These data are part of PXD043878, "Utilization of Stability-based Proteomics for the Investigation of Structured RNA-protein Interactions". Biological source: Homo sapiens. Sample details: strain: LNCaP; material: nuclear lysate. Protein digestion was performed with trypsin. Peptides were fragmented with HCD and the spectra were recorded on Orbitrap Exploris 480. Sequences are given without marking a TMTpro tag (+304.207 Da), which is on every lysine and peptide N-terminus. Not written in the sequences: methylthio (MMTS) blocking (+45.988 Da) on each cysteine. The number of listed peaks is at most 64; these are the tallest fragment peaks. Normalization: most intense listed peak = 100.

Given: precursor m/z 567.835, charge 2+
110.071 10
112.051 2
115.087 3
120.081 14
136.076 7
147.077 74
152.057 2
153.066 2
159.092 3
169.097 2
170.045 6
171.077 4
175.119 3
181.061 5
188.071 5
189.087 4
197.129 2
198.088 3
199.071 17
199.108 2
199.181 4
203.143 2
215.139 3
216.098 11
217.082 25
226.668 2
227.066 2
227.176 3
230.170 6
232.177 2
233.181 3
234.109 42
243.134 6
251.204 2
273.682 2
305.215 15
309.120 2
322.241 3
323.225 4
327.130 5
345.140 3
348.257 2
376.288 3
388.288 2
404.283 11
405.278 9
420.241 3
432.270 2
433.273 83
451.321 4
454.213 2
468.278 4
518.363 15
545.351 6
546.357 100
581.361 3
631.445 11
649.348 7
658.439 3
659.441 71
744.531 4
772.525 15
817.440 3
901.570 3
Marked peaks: y1 +Q 147.08; y2 +S 234.11; b1 +Q 433.27; b2 +L 546.36; b3 +L 659.44; b4 +L 772.53; b5 +E 901.57; y2-H2O 216.10; y2-NH3 217.08; y3-H2O 345.14; a1 405.28; a2 518.36; a3 631.45; a4 744.53; int. LL-CO 199.18; int. LE-CO 215.14; int. LL 227.18; int. LE 243.13; tag ion 305.22
Best candidate: QLLLESQ, highly likely
Mods: only the fixed ones
Theoretical neutral mass: 1133.6617 Da
Explained intensity: 73%
Backbone bonds with an ion: 6 of 6
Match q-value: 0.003
From protein: Ribosome-binding protein 1 (RRBP1, Q9P2E9)
Residues: 1228-1234
Precursor neutral mass: 1133.655 Da
Termini: one end was not made by the enzyme